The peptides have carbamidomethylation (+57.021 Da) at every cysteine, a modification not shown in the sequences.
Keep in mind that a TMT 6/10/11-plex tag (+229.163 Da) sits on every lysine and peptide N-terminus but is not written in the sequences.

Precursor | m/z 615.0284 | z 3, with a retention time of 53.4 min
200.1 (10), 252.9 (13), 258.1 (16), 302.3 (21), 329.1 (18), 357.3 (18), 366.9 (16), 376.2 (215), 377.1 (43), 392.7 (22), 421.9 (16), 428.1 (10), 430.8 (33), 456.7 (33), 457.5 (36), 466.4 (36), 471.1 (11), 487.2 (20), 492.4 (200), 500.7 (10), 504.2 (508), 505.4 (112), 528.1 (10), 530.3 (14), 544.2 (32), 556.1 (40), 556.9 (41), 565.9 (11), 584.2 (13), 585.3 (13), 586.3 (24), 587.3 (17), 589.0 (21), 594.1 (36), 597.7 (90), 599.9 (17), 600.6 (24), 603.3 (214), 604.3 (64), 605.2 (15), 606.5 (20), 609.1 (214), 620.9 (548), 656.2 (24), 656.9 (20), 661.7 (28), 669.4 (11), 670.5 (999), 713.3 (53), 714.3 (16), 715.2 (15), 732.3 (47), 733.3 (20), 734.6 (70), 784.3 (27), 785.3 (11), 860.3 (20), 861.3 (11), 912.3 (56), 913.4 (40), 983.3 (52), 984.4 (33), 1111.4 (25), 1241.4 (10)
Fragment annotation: y3++ (302.3), y1 (376.2), y1 13C (377.1), y5++ (430.8), b6++ (456.7), y6++ (466.4), y2-NH3 (487.2), b7++ (492.4), y2 (504.2), y2 13C (505.4), y3-NH3 (586.3), y3 (603.3), y3 13C (604.3), parent-H2O+++ (609.1), b9++ (620.9), b10++ (670.5), b4 (713.3), b4 13C (714.3), y4 (732.3), y4 13C (733.3), b5 (784.3), b5 13C (785.3), b6 (912.3), b7 (983.3), b7 13C (984.4), b8 (1111.4)
Assignment: LQLEAQAQEVQK
Chance of being right: 0.99
Mods: only the fixed ones
Molecular formula: C75[13C]8H141N19[15N]2O25
Intensity explained: 81%
Measured neutral mass: 1842.063 Da
Residues whose order the peaks leave open: L1-E4

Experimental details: The sample was sourced from Mus musculus. Digest: trypsin. Precursor fragmentation: CID. Fragments were measured at unit resolution, so match them within 0.5 m/z.